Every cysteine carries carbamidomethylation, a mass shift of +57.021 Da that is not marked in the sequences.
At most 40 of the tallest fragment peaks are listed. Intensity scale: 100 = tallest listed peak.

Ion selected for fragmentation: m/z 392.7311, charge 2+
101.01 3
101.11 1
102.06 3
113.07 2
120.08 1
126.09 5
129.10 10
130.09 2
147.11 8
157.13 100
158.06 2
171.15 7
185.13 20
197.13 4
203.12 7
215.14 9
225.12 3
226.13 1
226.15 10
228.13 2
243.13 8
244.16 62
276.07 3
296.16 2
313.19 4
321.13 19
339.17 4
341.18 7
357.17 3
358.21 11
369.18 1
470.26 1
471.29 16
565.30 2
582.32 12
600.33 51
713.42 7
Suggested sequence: ALELNPK (99%)
Modifications: none
Error: -1.8 ppm
Backbone bonds with an ion: 6 of 6
Precursor neutral mass: 783.448 Da
Order not shown by the fragments: none
Peak identities:
147.11	y_1+
244.16	y_2+
358.21	y_3+
471.29	y_4+
600.33	y_5+
713.42	y_6+
185.13	b_2+
129.10	y_1-H2O+
130.09	y_1-NH3+
226.15	y_2-H2O+
341.18	y_3-NH3+
582.32	y_5-H2O+
296.16	b_3-H2O+
157.13	a_2+
215.14	LE-CO internal
225.12	LE-H2O internal
228.13	LN internal
243.13	LE internal
339.17	ELN-H2O internal
357.17	ELN internal
470.26	LELN internal
101.11	imm K
102.06	imm E

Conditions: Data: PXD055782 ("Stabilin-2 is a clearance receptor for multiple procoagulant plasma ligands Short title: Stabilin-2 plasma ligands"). The sample under study is from Homo sapiens. Streptavidin bead pull-down of biotinylated proteins, on-bead DTT reduction, chloroacetamide alkylation, trypsin digestion, C18 desalting; nano-LC on 50 cm PepMap C18, 180 min gradient, Q Exactive HF data-dependent MS/MS. Sample details: material: cultured cells incubated with human plasma; treatment: human plasma and biotin (TurboID proximity labeling); extract: streptavidin pull-down of biotinylated proteins. Proteolysis: trypsin. Acquired with HCD fragmentation.